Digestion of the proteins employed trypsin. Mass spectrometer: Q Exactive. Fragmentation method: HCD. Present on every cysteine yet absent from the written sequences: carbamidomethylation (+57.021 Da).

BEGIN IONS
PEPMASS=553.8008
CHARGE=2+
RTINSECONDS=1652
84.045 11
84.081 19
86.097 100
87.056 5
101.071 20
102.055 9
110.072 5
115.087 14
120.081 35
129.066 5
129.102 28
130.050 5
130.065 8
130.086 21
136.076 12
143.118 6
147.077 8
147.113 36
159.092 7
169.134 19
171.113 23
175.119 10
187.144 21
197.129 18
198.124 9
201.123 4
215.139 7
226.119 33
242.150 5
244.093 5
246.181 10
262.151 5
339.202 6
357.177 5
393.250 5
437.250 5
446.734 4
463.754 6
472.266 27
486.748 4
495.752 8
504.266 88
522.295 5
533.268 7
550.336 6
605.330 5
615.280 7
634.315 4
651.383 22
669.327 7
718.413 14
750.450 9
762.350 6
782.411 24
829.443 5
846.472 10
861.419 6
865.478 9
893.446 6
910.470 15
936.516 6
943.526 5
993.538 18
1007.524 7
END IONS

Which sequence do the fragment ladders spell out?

The neutral mass calculated from the precursor m/z 553.8008 and charge 2+ is 1105.587 Da.

The y series is read from the C-terminus and starts from water plus a proton (19.018):
y1 147.113: +128.095 = K
y2 246.181: +99.068 = V
y3 393.250: +147.069 = F
y4 522.295: +129.045 = E
y5 669.327: +147.032 = M(+15.99)
y6 782.411: +113.084 = L/I
y7 910.470: +128.059 = Q
y8 1007.524: +97.054 = P
How far from the last y ion to MH+? 99.07 = V

b series from the N-terminal end, starting value H+ (1.007):
b2 197.129: +196.122 = possibly P + V (order not shown)
b? 861.419: +664.290 = an unassigned stretch
From: last b ion; to: whole peptide (MH+ - H2O); difference: 227.16 = possibly K + V (order not shown)

Calculated mass 1105.584 Da; matched peptide VPQLM[Oxidation]EFVK. The ladders do not distinguish L from I.

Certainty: very strong, 99%
Peak labels:
84.045	imm. E-H2O
84.081	imm. K-NH3
86.097	imm. L/I
101.071	imm. Q
102.055	imm. E
120.081	imm. F
129.102	y1-H2O
130.086	y1-NH3
147.113	y1
169.134	a2
197.129	b2
198.124	internal PQ-CO
226.119	internal PQ
242.150	internal QL
246.181	y2
339.202	internal PQL
393.250	y3
446.734	y7-H2O++
472.266	y8-CH4SO++
495.752	y8-NH3++
504.266	y8++
522.295	y4
605.330	y5-CH4SO
615.280	internal PQLM[Oxidation]E
669.327	y5
718.413	y6-CH4SO
762.350	internal PQLM[Oxidation]EF
782.411	y6
846.472	y7-CH4SO
861.419	b7
893.446	y7-NH3
910.470	y7
943.526	y8-CH4SO
1007.524	y8